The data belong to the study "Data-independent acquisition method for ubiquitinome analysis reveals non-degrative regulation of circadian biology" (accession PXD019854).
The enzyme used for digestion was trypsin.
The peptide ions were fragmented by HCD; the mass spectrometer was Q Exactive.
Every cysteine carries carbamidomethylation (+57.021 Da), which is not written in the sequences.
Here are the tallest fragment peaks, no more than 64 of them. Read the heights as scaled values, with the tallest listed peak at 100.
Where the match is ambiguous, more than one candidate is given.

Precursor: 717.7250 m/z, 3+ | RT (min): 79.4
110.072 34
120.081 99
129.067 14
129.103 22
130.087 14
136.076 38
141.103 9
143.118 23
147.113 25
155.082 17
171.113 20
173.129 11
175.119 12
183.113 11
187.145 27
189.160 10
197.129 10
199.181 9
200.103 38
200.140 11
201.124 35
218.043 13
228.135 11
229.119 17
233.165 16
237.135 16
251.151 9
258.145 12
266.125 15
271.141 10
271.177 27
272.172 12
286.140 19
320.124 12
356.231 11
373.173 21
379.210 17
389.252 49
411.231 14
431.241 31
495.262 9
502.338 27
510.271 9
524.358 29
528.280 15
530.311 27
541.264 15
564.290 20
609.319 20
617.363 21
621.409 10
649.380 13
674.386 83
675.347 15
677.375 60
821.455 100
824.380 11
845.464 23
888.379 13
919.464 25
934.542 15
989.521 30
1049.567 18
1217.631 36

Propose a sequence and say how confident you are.
AGAVGAHLPASGLDIFGDLK[GG]K - firm

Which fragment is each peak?
821.455  y6
120.081  immonium F
674.386  y5
677.375  b8
389.252  y2
200.103  b3
1217.631  b14
201.124  LD-CO internal
110.072  immonium H
989.521  b12
502.338  y3
147.113  y1
845.464  b10
143.118  AV-CO internal
129.103  y1-H2O
617.363  y4
373.173  SGLD internal
609.319  b14^2
564.290  b7
171.113  AV internal
286.140  GLD internal
1049.567  y8
379.210  GAHL internal
229.119  LD internal
528.280  GDLK[GG] internal
934.542  y7
541.264  PASGLD internal
266.125  GAH internal
411.231  y6^2
130.087  y1-NH3
129.067  b2
649.380  a8
320.124  FGD internal
258.145  SGL internal
356.231  LK[GG] internal
228.135  GAV internal
251.151  HL internal
495.262  b12^2

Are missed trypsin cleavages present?
It has none.